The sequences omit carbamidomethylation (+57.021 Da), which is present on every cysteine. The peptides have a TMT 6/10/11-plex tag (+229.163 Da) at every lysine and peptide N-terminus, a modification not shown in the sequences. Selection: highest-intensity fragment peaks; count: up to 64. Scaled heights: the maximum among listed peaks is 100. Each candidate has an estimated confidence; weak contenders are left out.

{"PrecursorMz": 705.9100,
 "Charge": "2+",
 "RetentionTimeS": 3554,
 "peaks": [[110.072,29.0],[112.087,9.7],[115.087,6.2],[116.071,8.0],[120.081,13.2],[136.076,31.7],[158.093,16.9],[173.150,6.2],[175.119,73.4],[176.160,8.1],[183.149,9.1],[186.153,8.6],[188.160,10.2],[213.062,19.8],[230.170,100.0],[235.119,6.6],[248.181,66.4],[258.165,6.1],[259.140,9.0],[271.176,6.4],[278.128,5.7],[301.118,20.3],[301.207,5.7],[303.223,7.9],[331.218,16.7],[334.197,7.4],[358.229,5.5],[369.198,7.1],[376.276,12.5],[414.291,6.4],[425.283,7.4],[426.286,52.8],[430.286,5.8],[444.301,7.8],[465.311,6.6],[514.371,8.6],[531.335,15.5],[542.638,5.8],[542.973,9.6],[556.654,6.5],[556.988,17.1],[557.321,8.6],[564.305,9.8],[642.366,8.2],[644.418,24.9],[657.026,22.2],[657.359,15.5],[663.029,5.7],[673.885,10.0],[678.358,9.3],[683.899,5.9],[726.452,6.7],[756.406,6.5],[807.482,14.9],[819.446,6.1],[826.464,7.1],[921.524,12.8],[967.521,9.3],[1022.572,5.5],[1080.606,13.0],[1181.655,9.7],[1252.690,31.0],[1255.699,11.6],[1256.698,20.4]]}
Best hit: TLSLYNTLTR
Reliability: 99%
Also possible: none
Modified residues: only the fixed ones
Theoretical neutral mass: 1409.8081 Da
Intensity explained: 39%
Organism: Synechococcus elongatus
Order not fixed by the main ion series: L8-T9
Peaks accounted for:
112.087	imm(R-NH3)
136.076	imm(Y)
158.093	y1-NH3
175.119	y1
230.170	tag ion
259.140	y2-NH3
303.223	a1
331.218	b1
444.301	b2
531.335	b3
644.418	b4
807.482	b5
921.524	b6
967.521	y8
1022.572	b7
1080.606	y9

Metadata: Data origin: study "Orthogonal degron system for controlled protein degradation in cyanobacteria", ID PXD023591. Sample: Synechococcus elongatus PCC 7942 = FACHB-805. Conditions of this sample: strain: PCC 7942; method: TMT labelling, nanoLC-MS/MS Q Exactive HF-X, HCD DDA; mixed conditions: uninduced, 2 h induced, 4 h induced degron system (3 replicates each). The digesting enzyme was trypsin.